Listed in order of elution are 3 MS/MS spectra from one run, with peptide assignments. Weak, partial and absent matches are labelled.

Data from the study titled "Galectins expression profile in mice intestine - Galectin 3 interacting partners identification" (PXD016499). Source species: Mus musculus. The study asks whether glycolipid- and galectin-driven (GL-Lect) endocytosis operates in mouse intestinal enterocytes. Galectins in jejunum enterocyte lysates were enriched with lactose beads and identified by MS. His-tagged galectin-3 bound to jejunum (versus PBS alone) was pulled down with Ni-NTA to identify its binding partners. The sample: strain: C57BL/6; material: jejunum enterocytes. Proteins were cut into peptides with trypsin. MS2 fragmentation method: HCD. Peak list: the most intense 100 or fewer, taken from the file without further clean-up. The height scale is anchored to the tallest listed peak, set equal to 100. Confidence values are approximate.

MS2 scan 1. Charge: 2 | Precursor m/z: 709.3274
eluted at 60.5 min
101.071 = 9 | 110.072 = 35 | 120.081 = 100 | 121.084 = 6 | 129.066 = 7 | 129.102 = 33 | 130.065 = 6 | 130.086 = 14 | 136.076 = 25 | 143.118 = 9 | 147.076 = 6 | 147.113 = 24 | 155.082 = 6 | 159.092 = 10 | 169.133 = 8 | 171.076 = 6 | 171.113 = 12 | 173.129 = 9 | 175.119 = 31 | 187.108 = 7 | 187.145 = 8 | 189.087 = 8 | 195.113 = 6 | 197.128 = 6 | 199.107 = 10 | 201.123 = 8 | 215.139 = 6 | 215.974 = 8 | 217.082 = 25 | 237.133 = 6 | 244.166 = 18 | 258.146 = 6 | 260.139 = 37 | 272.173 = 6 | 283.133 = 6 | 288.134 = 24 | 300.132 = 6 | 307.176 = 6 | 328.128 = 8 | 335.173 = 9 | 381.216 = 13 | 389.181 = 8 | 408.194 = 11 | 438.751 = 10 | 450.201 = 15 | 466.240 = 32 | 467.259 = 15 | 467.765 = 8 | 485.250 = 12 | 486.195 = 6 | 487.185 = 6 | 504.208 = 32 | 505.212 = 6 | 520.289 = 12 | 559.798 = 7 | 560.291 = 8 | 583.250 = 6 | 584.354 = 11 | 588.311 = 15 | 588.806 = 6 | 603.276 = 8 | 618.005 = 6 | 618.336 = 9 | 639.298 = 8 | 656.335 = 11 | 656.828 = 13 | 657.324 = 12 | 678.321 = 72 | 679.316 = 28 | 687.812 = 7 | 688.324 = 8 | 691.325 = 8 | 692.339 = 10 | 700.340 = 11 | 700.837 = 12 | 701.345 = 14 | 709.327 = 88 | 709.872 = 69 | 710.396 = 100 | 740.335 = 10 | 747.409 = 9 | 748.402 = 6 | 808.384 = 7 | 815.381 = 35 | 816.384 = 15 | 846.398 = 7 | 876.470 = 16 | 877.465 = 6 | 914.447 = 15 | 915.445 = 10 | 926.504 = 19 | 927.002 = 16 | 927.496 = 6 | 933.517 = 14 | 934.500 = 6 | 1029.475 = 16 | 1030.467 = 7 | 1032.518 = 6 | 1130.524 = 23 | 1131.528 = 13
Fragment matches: 175.119 [y1+], 466.240 [y4+], 678.321 [y6+], 815.381 [y7+], 408.194 [y7++], 914.447 [y8+], 1029.475 [y9+], 1130.524 [y10+], 639.298 [y11++], 288.134 [b2+], 389.181 [b3+], 504.208 [b4+], 603.276 [b5+], 740.335 [b6+], 486.195 [b4-H2O+], 487.185 [b4-NH3+], 260.139 [a2+], 709.327 [precursor++], 101.071 [internal-GA-CO], 129.066 [internal-GA], 189.087 [internal-TD-CO], 217.082 [internal-TD], 237.133 [internal-VH], 110.072 [immonium H], 120.081 [immonium F], 136.076 [immonium Y], 121.084 [immonium F iso1], 505.212 [b4+ iso1], 816.384 [y7+ iso1], 915.445 [y8+ iso1], 1131.528 [y10+ iso1]
Proposed peptide: (+26)-NFTDVHPDYGAR
ID confidence: 85%
Runners-up: anything else [15%]
Precursor error: -1.4 ppm | Organism: Mus musculus

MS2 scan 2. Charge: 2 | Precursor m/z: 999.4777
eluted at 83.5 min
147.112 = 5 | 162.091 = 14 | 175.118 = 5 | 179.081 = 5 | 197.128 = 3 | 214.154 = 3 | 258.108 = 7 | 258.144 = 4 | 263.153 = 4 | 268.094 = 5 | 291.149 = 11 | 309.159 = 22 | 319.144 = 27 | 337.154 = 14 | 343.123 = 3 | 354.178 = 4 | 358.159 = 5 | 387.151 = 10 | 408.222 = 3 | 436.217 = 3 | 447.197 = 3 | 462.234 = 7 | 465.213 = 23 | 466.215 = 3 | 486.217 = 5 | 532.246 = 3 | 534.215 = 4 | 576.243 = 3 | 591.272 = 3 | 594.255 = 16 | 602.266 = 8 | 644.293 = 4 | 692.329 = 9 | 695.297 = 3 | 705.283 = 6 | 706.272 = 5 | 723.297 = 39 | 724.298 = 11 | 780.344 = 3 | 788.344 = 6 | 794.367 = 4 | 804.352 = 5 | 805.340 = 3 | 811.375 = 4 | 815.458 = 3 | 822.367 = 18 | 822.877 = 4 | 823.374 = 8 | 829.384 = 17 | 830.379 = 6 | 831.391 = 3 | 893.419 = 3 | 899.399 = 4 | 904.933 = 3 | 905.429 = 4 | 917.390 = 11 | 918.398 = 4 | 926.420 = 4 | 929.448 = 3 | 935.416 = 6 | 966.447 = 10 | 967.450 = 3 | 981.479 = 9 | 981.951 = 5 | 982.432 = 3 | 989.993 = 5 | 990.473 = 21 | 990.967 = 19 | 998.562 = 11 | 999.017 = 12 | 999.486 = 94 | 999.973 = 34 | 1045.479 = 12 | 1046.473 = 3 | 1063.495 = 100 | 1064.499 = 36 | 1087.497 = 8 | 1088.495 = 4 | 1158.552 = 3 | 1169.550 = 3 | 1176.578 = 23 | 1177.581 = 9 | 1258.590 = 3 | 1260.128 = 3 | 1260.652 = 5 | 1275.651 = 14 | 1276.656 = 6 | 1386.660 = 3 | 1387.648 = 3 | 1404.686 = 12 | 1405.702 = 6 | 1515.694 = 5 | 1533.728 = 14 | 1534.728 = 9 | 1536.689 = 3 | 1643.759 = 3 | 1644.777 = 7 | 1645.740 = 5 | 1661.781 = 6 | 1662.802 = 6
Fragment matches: 147.112 [y1+], 462.234 [y3+], 591.272 [y4+], 692.329 [y5+], 829.384 [y6+], 966.447 [y7+], 1063.495 [y8+], 532.246 [y8++], 1176.578 [y9+], 1275.651 [y10+], 1404.686 [y11+], 1533.728 [y12+], 1661.781 [y13+], 904.933 [y14++], 337.154 [b2+], 465.213 [b3+], 594.255 [b4+], 723.297 [b5+], 822.367 [b6+], 1169.550 [b9+], 1536.689 [b12+], 926.420 [b14++], 258.144 [y2-H2O+], 811.375 [y6-H2O+], 1045.479 [y8-H2O+], 1158.552 [y9-H2O+], 1386.660 [y11-H2O+], 1387.648 [y11-NH3+], 1643.759 [y13-H2O+], 1644.777 [y13-NH3+], 319.144 [b2-H2O+], 447.197 [b3-H2O+], 576.243 [b4-H2O+], 705.283 [b5-H2O+], 706.272 [b5-NH3+], 804.352 [b6-H2O+], 805.340 [b6-NH3+], 162.091 [a1+], 309.159 [a2+], 695.297 [a5+], 794.367 [a6+], 990.473 [precursor-H2O++], 258.108 [internal-QE], 358.159 [internal-EEV], 387.151 [internal-QEE], 486.217 [internal-QEEV], 534.215 [internal-FQEE], 602.266 [internal-PHHTE], 788.344 [internal-PHHTEW], 466.215 [b3+ iso1], 724.298 [b5+ iso1], 823.374 [b6+ iso1], 905.429 [y14++ iso1], 967.450 [y7+ iso1], 990.967 [precursor-H2O++ iso1], 1064.499 [y8+ iso1], 1177.581 [y9+ iso1], 1276.656 [y10+ iso1], 1405.702 [y11+ iso1], 1534.728 [y12+ iso1]
Proposed peptide: (ac)-FFQEEVIPHHTEWEK
ID confidence: 75%
Runners-up: anything else [25%]

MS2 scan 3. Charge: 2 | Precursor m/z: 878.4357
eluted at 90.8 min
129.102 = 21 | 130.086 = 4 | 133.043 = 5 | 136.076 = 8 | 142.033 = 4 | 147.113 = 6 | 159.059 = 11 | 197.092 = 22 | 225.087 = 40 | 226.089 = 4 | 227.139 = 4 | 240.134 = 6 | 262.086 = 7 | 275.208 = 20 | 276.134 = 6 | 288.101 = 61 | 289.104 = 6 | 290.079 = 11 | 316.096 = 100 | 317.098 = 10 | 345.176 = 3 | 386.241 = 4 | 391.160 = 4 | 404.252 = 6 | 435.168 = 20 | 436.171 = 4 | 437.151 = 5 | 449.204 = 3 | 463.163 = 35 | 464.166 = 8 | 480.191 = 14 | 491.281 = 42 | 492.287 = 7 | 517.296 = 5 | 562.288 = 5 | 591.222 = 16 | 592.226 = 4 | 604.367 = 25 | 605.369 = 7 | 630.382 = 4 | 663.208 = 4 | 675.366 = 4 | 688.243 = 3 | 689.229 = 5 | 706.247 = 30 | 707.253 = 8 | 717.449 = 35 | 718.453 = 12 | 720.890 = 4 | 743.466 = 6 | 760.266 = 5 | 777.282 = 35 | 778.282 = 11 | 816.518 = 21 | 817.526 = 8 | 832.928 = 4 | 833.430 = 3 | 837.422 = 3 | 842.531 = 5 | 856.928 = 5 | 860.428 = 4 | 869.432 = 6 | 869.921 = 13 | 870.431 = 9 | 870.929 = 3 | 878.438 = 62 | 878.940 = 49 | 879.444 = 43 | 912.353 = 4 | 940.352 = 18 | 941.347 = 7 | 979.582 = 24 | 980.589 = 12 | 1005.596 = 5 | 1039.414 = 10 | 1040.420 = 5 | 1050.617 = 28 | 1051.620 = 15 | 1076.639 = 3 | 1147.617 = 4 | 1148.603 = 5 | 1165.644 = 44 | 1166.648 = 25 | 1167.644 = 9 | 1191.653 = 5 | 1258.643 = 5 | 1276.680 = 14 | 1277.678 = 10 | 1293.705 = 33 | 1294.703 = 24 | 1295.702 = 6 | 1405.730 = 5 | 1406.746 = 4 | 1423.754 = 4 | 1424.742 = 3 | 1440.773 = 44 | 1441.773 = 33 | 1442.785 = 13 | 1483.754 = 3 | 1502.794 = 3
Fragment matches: 147.113 [y1+], 275.208 [y2+], 404.252 [y3+], 491.281 [y4+], 604.367 [y5+], 717.449 [y6+], 816.518 [y7+], 979.582 [y8+], 1050.617 [y9+], 1165.644 [y10+], 1293.705 [y11+], 1440.773 [y12+], 720.890 [y12++], 316.096 [b2+], 463.163 [b3+], 591.222 [b4+], 706.247 [b5+], 777.282 [b6+], 940.352 [b7+], 1039.414 [b8+], 129.102 [y1-H2O+], 130.086 [y1-NH3+], 386.241 [y3-H2O+], 517.296 [y9-NH3++], 1276.680 [y11-NH3+], 1423.754 [y12-NH3+], 688.243 [b5-H2O+], 689.229 [b5-NH3+], 760.266 [b6-NH3+], 159.059 [a1+], 288.101 [a2+], 435.168 [a3+], 912.353 [a7+], 869.432 [precursor-H2O++], 869.921 [precursor-NH3++], 878.438 [precursor++], 276.134 [internal-FQ], 345.176 [internal-SEK], 391.160 [internal-FQD], 449.204 [internal-DAYV], 133.043 [immonium C(cam)], 136.076 [immonium Y], 289.104 [a2+ iso1], 317.098 [b2+ iso1], 436.171 [a3+ iso1], 464.166 [b3+ iso1], 492.287 [y4+ iso1], 592.226 [b4+ iso1], 605.369 [y5+ iso1], 707.253 [b5+ iso1], 718.453 [y6+ iso1], 778.282 [b6+ iso1], 817.526 [y7+ iso1], 870.431 [precursor-NH3++ iso1], 870.929 [precursor-NH3++ iso2], 878.940 [precursor++ iso1], 879.444 [precursor++ iso2], 941.347 [b7+ iso1], 980.589 [y8+ iso1], 1040.420 [b8+ iso1], 1051.620 [y9+ iso1], 1166.648 [y10+ iso1], 1167.644 [y10+ iso2], 1277.678 [y11-NH3+ iso1], 1294.703 [y11+ iso1], 1295.702 [y11+ iso2], 1441.773 [y12+ iso1], 1442.785 [y12+ iso2]
Proposed peptide: (+26)-C(cam)EFQDAYVLLSEKK
ID confidence: 90%
Precursor error: +1.1 ppm | Organism: Mus musculus